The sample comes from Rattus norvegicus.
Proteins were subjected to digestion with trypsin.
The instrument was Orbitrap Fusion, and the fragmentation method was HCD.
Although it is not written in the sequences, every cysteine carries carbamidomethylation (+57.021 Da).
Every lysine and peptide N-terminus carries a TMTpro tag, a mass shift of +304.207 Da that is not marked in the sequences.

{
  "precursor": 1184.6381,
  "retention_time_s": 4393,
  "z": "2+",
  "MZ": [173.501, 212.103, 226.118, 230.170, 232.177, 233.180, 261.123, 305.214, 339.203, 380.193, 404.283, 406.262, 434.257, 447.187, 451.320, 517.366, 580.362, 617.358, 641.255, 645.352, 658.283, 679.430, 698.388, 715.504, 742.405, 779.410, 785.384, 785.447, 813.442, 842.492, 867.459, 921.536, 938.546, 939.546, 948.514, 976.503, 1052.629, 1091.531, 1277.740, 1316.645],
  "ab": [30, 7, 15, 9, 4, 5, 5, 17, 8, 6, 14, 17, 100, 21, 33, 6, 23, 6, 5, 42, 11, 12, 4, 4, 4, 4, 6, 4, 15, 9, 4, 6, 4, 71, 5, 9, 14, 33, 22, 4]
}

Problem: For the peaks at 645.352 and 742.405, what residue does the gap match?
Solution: The separation is 97.053, consistent with proline (P) at residue mass 97.053.

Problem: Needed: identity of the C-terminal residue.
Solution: That is lysine (K).

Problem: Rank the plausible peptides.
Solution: EPNPAYDPQLPYVEK
Estimated probability: 0.99

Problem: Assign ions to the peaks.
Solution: 451.32 = y1, 580.36 = y2, 679.43 = y3, 842.49 = y4, 939.55 = y5, 1052.63 = y6, 1277.74 = y8, 434.26 = b1, 645.35 = b3, 742.41 = b4, 813.44 = b5, 976.50 = b6, 1091.53 = b7, 1316.65 = b9, 921.54 = y5-H2O, 406.26 = a1, 617.36 = a3, 785.45 = a5, 948.51 = a6, 212.10 = int. PN, 226.12 = int. PQ, 261.12 = int. PY, 339.20 = int. PQL, 380.19 = int. PNPA, 447.19 = int. PAYD, 658.28 = int. PNPAYD, 698.39 = int. PQLPYV, 305.21 = tag ion

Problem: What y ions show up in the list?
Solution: y1, y2, y3, y4, y5, y6 and y8.

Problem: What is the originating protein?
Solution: Tight junction protein ZO-1 (Tjp1, A0A0G2K2P5), residues 1034 to 1048.

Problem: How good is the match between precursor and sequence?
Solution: Calc. m/z 1184.6377, error +0.4 ppm.